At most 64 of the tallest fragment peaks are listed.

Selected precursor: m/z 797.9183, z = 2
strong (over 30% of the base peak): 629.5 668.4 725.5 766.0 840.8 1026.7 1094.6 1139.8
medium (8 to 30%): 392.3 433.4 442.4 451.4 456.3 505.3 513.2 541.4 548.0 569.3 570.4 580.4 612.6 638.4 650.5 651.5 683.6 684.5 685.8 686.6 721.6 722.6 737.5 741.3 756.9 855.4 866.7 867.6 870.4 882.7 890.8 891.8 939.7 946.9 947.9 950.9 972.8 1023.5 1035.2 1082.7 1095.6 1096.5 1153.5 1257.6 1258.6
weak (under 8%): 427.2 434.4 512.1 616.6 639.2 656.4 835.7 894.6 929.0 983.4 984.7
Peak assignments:
  442.4 y(4)
  612.6 y(6)
  725.5 y(7)
  840.8 y(8)
  939.7 y(9)
  1026.7 y(10)
  1139.8 y(11)
  639.2 y(12)++
  456.3 b(3)
  569.3 b(4)
  656.4 b(5)
  870.4 b(7)
  983.4 b(8)
  737.5 b(6)-H2O
  541.4 a(4)
  570.4 b(4) isotope
Candidate sequences:
1. (ac)-M(ox)EHLSVDLVAGPLR, probability 99%
Modified residues: acetylation on the N-terminus and oxidation on M1; Error: +2.2 ppm; Share of listed intensity explained: 32%; Cleavages seen: 8 of 13; Source protein: Midasin (Mdn1, A0A0G2K9L9); Precursor neutral mass: 1593.822 Da; Residues the ladder does not order: M1-E2, V9-A10, G11-R14

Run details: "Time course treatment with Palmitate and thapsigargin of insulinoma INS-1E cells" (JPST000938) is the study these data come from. Species: Rattus rattus. The sample: material: INS-1E insulinoma cells; strain: INS-1E. Protease: trypsin. The measurements used LTQ Orbitrap Velos as the mass spectrometer and CID for fragmentation. The fragment scans are low resolution (about ±0.5 m/z).